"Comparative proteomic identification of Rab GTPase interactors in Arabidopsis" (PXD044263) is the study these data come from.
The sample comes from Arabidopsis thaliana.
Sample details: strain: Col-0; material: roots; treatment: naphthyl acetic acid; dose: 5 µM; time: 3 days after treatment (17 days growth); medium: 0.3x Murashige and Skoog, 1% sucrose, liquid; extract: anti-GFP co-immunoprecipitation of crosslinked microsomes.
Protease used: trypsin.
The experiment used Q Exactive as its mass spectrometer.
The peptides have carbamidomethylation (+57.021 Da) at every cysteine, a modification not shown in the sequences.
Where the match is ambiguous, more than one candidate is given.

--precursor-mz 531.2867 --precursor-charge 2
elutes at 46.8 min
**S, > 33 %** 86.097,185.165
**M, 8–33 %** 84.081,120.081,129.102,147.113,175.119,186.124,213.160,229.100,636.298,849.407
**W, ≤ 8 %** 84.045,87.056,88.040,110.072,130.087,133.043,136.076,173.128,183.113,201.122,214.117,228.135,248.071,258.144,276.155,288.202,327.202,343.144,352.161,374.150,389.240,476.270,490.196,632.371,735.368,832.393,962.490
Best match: VLNVCSLEK, 99%
Modifications: only the fixed ones
Molecular formula: C45H80N12O15S
Explained intensity: 86%
Bond coverage: 8 of 8
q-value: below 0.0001
Observed mass: 1060.559 Da
Fragment assignments: y1 +K = 147.11 | y2 +E = 276.16 | y3 +L = 389.24 | y4 +S = 476.27 | y5 +C = 636.30 | y6 +V = 735.37 | y7 +N = 849.41 | y8 +L = 962.49 | b2 +VL = 213.16 | b3 +N = 327.20 | y1-H2O = 129.10 | y1-NH3 = 130.09 | y2-H2O = 258.14 | y7-NH3 = 832.39 | a2 = 185.17 | internal-SL-CO = 173.13 | internal-SL-H2O = 183.11 | internal-NV-CO = 186.12 | internal-SL = 201.12 | internal-NV = 214.12 | internal-LN = 228.14 | internal-CS = 248.07 | internal-NVC = 374.15 | internal-CSLE = 490.20 | immonium E-H2O = 84.05 | immonium K-NH3 = 84.08 | immonium L/I = 86.10 | immonium N = 87.06 | immonium C(cam) = 133.04